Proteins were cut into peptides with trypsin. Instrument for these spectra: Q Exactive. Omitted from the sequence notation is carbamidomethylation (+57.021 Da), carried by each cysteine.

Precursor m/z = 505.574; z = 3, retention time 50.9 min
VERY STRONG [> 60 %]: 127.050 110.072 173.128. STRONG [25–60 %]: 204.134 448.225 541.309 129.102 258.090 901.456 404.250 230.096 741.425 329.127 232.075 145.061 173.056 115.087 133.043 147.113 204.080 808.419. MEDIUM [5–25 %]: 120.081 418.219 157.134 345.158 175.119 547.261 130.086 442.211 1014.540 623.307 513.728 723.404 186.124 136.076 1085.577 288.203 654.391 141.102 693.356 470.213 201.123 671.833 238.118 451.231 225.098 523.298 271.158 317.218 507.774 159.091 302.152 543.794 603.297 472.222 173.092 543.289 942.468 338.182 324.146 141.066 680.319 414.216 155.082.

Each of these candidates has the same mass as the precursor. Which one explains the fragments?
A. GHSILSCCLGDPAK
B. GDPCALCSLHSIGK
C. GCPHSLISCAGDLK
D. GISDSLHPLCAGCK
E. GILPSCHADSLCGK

B (GDPCALCSLHSIGK).

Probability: 0.99
Peak annotations: 110.072 is imm(H), 129.102 is y1-H2O, 130.086 is y1-NH3, 133.043 is imm(C(cam)), 145.061 is a2, 147.113 is y1, 173.056 is b2, 186.124 is y2-H2O, 204.134 is y2, 271.158 is y5++, 317.218 is y3, 329.127 is internal PCA, 338.182 is internal SLH, 345.158 is internal CAL, 404.250 is y4, 442.211 is internal PCAL, 448.225 is y12+++, 451.231 is y8++, 507.774 is y9++, 523.298 is y5-H2O, 541.309 is y5, 543.289 is y10++, 543.794 is y10++ 13C, 623.307 is y11++, 654.391 is y6, 671.833 is y12++, 741.425 is y7, 901.456 is y8, 1014.540 is y9, 1085.577 is y10